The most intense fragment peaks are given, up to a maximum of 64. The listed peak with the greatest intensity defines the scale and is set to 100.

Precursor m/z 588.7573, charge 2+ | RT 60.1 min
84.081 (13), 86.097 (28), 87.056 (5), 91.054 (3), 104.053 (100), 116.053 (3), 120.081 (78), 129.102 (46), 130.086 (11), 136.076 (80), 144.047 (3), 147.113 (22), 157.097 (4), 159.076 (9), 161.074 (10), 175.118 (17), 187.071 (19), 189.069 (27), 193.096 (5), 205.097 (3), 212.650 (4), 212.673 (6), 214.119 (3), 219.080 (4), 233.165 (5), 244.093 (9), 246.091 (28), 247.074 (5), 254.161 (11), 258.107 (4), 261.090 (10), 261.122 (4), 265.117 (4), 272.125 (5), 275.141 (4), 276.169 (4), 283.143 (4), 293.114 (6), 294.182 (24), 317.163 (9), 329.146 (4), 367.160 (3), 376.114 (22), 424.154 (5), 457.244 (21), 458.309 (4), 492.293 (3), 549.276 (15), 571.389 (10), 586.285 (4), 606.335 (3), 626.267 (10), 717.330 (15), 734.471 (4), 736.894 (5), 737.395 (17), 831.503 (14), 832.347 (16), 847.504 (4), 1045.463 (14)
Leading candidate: MGGVDMEYFK
Est. probability: 99%
Also possible: n/a
Elemental formula: C52H77N11O16S2
Theoretical neutral mass: 1175.4991 Da
Error: +0.8 ppm
Intensity explained: 70%
Backbone bonds with an ion: 9 of 9
Protein match: Anaerobic selenocysteine-containing dehydrogenase (SAMN04488557_3923, A0A1I7NW51)
Position in protein: 506-515
Measured neutral mass: 1175.500 Da
Peak identities:
147.113 y1
294.182 y2
457.244 y3
586.285 y4
717.330 y5
832.347 y6
1045.463 y9
189.069 b2
246.091 b3
129.102 y1-H2O
130.086 y1-NH3
276.169 y2-H2O
161.074 a2
157.097 int GV
214.119 int GGV
219.080 int DM-CO
247.074 int DM
261.090 int ME
265.117 int EY-CO
272.125 int GVD
293.114 int EY
329.146 int GGVD
376.114 int DME
424.154 int MEY
84.081 immonium K-NH3
104.053 immonium M
120.081 immonium F
136.076 immonium Y

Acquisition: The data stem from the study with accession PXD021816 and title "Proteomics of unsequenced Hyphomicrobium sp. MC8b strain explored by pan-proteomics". Origin (species): Hyphomicrobium sp. MC8b. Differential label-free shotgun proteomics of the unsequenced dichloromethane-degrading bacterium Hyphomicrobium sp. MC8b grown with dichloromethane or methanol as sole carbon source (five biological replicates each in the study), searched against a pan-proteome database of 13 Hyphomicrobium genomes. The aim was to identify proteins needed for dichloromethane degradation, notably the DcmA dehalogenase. Sample conditions: strain: MC8b; material: cells; medium: mineral minimal medium; time: exponential phase; genome: PRJEB40967. Proteins were subjected to digestion with trypsin. Mass spectrometer: Q Exactive HF.